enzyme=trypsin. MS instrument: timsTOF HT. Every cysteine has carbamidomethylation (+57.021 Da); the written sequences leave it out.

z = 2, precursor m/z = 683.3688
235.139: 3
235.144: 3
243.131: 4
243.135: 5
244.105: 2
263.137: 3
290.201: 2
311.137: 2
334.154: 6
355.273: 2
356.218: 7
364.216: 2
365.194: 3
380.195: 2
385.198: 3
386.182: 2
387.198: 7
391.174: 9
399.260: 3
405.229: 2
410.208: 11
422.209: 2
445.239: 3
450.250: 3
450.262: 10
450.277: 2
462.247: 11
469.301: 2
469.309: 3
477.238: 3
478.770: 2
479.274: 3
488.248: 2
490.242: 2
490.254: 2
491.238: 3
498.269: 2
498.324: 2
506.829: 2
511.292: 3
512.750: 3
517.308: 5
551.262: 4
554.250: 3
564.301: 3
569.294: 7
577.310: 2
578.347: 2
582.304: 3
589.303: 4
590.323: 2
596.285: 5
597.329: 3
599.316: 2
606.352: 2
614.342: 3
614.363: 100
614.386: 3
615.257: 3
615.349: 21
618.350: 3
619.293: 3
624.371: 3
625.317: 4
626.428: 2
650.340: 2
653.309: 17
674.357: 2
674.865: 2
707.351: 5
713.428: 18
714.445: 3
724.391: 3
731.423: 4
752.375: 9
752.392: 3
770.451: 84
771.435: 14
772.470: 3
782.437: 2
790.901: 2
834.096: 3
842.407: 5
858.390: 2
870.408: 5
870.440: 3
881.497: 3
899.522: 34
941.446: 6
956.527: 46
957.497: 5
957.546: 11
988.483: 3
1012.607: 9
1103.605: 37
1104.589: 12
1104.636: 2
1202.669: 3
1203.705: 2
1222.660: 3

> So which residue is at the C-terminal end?
Arginine, R.

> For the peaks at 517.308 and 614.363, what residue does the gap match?
Gap: 97.055 | Match: proline (P) | Residue mass: 97.053

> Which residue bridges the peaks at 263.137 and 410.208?
The step is 147.071; phenylalanine (F) has residue mass 147.068 and matches it.

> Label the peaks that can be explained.
a(2) at 235.144, b(2) at 263.137, internal-FW at 334.154, y(3)-NH3 at 387.198, internal-FWG at 391.174, b(3) at 410.208, y(8)^2 at 478.770, internal-VFWG at 490.242, y(4) at 517.308, b(4) at 596.285, y(5)-NH3 at 597.329, y(5) at 614.363, a(5) at 625.317, b(5) at 653.309, precursor-H2O^2 at 674.357, y(6) at 713.428, b(6) at 752.375, y(7) at 770.451, y(8) at 956.527, y(9) at 1103.605, y(10) at 1202.669

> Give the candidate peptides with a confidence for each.
YVFWGVPITQR (very high)

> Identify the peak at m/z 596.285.
m/z 596.285 represents b(4), namely the first 4 residues (YVFW), charge 1+.